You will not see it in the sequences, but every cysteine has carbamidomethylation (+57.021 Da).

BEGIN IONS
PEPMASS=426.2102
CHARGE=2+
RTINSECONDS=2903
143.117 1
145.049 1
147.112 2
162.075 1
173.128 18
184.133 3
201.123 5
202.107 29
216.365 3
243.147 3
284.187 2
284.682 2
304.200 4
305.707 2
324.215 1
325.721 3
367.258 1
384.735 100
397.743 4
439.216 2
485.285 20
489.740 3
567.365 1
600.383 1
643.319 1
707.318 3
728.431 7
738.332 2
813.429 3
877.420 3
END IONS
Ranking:
  LDVFDDK 0.90
Modifications: none; Elemental formula: C38H58N8O14; Error: -1.6 ppm; Matched intensity: 3%; Cleavages seen: 2 of 6; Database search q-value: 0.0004
Assignments: a2 = 201.123; y1 = 147.112; y6 = 738.332

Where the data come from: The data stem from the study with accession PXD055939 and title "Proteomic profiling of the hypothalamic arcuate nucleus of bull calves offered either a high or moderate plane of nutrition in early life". The sample under study is from Bos taurus. Conditions of this sample: material: hypothalamic arcuate nucleus. Protein cleavage by trypsin. Instrument = Q Exactive HF; fragmentation = HCD.